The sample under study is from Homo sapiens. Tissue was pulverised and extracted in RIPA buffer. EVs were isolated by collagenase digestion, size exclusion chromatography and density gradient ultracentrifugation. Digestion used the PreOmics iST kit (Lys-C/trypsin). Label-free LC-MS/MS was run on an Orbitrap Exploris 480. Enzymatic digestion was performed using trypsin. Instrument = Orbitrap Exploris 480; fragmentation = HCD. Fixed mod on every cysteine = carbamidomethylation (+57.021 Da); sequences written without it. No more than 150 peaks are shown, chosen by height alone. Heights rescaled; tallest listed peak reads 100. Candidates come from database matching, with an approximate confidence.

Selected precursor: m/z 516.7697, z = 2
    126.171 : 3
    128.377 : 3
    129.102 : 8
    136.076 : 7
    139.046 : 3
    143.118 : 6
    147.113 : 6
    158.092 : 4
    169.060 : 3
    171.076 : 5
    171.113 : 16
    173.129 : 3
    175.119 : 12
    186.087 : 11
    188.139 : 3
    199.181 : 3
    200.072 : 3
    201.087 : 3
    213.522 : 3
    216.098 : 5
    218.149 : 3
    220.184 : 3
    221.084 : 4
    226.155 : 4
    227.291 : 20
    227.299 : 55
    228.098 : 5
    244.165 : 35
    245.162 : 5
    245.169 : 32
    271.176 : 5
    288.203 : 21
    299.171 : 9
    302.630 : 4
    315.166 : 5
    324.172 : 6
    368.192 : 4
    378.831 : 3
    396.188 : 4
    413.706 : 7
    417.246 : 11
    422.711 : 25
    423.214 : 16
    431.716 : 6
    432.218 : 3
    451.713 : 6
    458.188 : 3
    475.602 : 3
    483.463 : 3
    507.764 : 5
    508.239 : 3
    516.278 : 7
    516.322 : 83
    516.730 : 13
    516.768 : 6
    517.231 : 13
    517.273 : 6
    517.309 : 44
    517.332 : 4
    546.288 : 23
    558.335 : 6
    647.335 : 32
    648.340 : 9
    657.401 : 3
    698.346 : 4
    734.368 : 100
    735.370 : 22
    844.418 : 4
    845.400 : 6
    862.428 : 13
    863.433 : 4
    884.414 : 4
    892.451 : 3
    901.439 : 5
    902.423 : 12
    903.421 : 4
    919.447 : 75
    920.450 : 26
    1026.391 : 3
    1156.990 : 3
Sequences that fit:
1) LGQSTEELR | 99%
Elemental formula: C42H73N13O17
Precursor error: +0.1 ppm
Share of listed intensity explained: 54%
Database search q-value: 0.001
Taxon: Homo sapiens
Precursor neutral mass: 1031.525 Da
Cleavage: one end was not made by the enzyme
Order taken from the database: none
Ion assignments:
y1: 175.12
y2: 288.20
y3: 417.25
y4: 546.29
y5: 647.34
y5++: 324.17
y6: 734.37
y7: 862.43
y7++: 431.72
y8: 919.45
b2: 171.11
b3: 299.17
y1-NH3: 158.09
y5-H2O++: 315.17
y7-H2O: 844.42
y7-NH3: 845.40
y7-H2O++: 422.71
y8-H2O: 901.44
y8-NH3: 902.42
y8-NH3++: 451.71
b4-H2O: 368.19
a2: 143.12
a3: 271.18
precursor-H2O++: 507.76
precursor++: 516.77
int. GQ: 186.09
int. QS: 216.10
y7-H2O++ 13C: 423.21
y7++ 13C: 432.22
precursor++ 13C: 517.27
y5 13C: 648.34
y6 13C: 735.37
y7 13C: 863.43
y8-NH3 13C: 903.42
y8 13C: 920.45